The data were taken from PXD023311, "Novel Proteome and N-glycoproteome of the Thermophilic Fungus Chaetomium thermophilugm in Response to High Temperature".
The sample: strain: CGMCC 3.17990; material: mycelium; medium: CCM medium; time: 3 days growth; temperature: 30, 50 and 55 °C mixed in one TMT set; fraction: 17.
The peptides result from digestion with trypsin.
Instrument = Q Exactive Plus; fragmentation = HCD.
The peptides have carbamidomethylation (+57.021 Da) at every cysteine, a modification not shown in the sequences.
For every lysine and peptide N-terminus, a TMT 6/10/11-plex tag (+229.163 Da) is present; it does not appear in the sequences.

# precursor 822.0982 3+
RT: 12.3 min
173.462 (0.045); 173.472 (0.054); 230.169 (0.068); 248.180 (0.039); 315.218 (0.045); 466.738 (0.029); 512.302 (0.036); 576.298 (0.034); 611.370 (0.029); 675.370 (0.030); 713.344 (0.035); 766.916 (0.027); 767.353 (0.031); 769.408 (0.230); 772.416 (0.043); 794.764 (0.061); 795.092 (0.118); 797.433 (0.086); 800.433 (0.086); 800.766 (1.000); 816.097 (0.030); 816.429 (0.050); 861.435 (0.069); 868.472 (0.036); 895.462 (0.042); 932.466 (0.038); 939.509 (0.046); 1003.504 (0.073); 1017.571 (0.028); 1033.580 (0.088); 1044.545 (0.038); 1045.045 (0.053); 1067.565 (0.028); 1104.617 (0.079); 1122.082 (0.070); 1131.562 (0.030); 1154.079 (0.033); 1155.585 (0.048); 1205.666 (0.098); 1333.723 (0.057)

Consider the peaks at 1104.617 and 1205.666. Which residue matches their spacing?
The gap amounts to 101.049; the matching residue is threonine (T) at residue mass 101.048.

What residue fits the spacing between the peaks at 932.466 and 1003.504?
The residue matching the gap of 71.038 is alanine (A), residue mass 71.037.

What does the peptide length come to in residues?
19 residues.

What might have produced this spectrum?
M(+15.99)AQVADAAQQTATSSEKPR
P(correct): 0.99
Lower-ranked matches: none in contention

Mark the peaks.
800.77 precursor-CH4SO 3+ | 1205.67 y9 | 1033.58 y7 | 797.43 b6-CH4SO | 1104.62 y8 | 1003.50 b8 | 861.44 b6 | 230.17 whole tag | 1333.72 y10 | 1045.05 y18 2+ 13C | 816.43 precursor-NH3 3+ | 939.51 b8-CH4SO | 315.22 y3 2+ | 895.46 y15 2+ | 932.47 b7 | 1044.55 y18 2+ | 512.30 b3-CH4SO | 868.47 b7-CH4SO | 576.30 b3 | 675.37 b4 | 816.10 precursor-H2O 3+ | 1131.56 b9 | 611.37 b4-CH4SO | 1067.57 b9-CH4SO | 766.92 y12 2+

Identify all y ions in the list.
y3, y7, y8, y9, y10, y12, y15 and y18.

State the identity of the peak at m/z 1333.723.
m/z 1333.723, ion y10, the last 10 residues (QTATSSEKPR), charge 1+.

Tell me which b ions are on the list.
b3, b4, b6, b7, b8 and b9.